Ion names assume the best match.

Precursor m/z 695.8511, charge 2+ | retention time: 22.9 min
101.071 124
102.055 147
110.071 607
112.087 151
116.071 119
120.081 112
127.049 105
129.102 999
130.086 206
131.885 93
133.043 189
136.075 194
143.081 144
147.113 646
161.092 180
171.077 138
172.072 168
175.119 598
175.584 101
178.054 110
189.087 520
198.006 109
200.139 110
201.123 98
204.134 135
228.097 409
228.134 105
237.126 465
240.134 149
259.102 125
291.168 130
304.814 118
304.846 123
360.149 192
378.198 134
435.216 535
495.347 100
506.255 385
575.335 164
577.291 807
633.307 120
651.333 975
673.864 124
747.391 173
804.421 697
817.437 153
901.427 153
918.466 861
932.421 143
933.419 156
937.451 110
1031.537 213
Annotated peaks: 147.113 y1+ +K; 204.134 y2+ +G; 291.168 y3+ +S; 378.198 y4+ +S; 435.216 y5+ +G; 506.255 y6+ +A; 577.291 y7+ +A; 747.391 y9+ +GI; 804.421 y10+ +G; 918.466 y11+ +N; 1031.537 y12+ +L; 189.087 b2+ +TS; 360.149 b4+ +GN; 129.102 y1-H2O+; 130.086 y1-NH3+; 901.427 y11-NH3+; 171.077 b2-H2O+; 228.097 b3-H2O+; 161.092 a2+; 143.081 int. AA; 172.072 int. GN; 200.139 int. NL-CO; 228.134 int. NL; 259.102 int. SGN
Putative peptide: TSGNLNGGIAAGSSGK (prob. 0.99)
Modifications: none
Elemental formula: C55H95N19O23
Mass error: +2.0 ppm
Bond coverage: 12 of 15
Organism: Homo sapiens
Measured neutral mass: 1389.688 Da

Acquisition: The sample was taken from Homo sapiens. Conditions of this sample: material: liver tissue; method: LC-MS/MS, Q Exactive HF. The fragments were produced by HCD.